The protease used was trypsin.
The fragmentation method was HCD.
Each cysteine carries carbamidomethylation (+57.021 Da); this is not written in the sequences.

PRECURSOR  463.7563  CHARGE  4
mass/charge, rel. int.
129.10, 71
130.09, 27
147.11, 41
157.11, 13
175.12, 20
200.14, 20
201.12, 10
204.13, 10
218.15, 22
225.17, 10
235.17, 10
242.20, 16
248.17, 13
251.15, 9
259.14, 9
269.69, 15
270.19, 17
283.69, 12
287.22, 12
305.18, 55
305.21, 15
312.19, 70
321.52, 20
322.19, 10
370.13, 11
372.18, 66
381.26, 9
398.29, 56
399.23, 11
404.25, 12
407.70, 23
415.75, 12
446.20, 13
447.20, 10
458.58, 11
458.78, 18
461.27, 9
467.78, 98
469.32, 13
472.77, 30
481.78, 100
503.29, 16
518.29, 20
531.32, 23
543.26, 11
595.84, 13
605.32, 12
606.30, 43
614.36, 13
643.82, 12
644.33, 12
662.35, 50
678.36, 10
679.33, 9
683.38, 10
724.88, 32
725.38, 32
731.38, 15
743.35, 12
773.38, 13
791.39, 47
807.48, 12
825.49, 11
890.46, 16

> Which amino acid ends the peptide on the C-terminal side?
That is lysine (K).

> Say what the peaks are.
| m/z | ion |
|---|---|
| 147.11 | y1+ |
| 218.15 | y2+ |
| 305.18 | y3+ |
| 404.25 | y4+ |
| 461.27 | y5+ |
| 518.29 | y6+ |
| 605.32 | y7+ |
| 662.35 | y8+ |
| 791.39 | y9+ |
| 890.46 | y10+ |
| 643.82 | y14++ |
| 679.33 | y15++ |
| 270.19 | b2+ |
| 398.29 | b3+ |
| 248.17 | b4++ |
| 283.69 | b5++ |
| 825.49 | b8+ |
| 481.78 | b9++ |
| 321.52 | b9+++ |
| 531.32 | b10++ |
| 595.84 | b11++ |
| 724.88 | b15++ |
| 129.10 | y1-H2O+ |
| 130.09 | y1-NH3+ |
| 200.14 | y2-H2O+ |
| 201.12 | y2-NH3+ |
| 644.33 | y8-H2O+ |
| 773.38 | y9-H2O+ |
| 381.26 | b3-NH3+ |
| 807.48 | b8-H2O+ |
| 472.77 | b9-H2O++ |
| 242.20 | a2+ |
| 725.38 | b15++ M+1 |

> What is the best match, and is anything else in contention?
1. RIKPAATSHVEGSGGVSAK - very strong

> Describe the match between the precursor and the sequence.
The calculated m/z equals 463.7563; accordingly, the error equals -0.1 ppm.

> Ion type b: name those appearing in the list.
b2, b3, b4, b5, b8, b9, b10, b11 and b15.